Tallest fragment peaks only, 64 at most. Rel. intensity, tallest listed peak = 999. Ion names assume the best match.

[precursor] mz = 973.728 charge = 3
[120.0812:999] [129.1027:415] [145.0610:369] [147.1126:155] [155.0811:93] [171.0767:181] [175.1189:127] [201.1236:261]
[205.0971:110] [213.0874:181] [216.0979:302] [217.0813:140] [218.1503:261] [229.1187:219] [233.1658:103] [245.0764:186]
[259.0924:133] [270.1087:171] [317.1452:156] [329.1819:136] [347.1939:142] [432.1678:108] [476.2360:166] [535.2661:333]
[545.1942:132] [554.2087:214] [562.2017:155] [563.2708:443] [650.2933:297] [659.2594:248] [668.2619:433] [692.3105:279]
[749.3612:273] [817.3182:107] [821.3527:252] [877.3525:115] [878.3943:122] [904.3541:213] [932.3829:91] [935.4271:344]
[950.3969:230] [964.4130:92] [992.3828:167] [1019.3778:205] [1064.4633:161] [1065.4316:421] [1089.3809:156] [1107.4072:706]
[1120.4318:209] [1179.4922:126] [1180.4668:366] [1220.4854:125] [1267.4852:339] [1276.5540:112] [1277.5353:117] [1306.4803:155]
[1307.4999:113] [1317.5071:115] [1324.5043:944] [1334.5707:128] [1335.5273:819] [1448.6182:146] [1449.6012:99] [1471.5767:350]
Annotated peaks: 147.1126 -> y1 | 218.1503 -> y2 | 347.1939 -> y3 | 476.2360 -> y4 | 563.2708 -> y5 | 692.3105 -> y6 | 821.3527 -> y7 | 950.3969 -> y8 | 1065.4316 -> y9 | 1180.4668 -> y10 | 1267.4852 -> y11 | 1324.5043 -> y12 | 1471.5767 -> y13 | 964.4130 -> y17(2+) | 145.0610 -> b2 | 216.0979 -> b3 | 317.1452 -> b4 | 432.1678 -> b5 | 877.3525 -> b9 | 992.3828 -> b10 | 1107.4072 -> b11 | 554.2087 -> b11(2+) | 1220.4854 -> b12 | 1335.5273 -> b13 | 668.2619 -> b13(2+) | 1448.6182 -> b14 | 129.1027 -> y1-18 | 201.1236 -> y2-17 | 329.1819 -> y3-18 | 932.3829 -> y8-18 | 1306.4803 -> y12-18 | 1317.5071 -> b13-18 | 659.2594 -> b13-18(2+) | 205.0971 -> int. FG | 217.0813 -> int. TD | 229.1187 -> int. DI | 245.0764 -> int. DE | 259.0924 -> int. EE | 120.0812 -> F immonium
Proposed peptide: SGATDSKDDDDIDLFGSDDEEESEEAK (confidence 99%)
Calculated mass: 2918.1585 Da; Explained intensity: 73%; Cleavages seen: 22 of 26; From protein: Elongation factor 1-beta (EEF1B2, P24534); Observed mass: 2918.162 Da

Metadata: Sampled organism(s): Homo sapiens. Conditions of this sample: material: kidney tissue; method: LC-MS/MS, Q Exactive HF. The spectra were recorded with HCD fragmentation.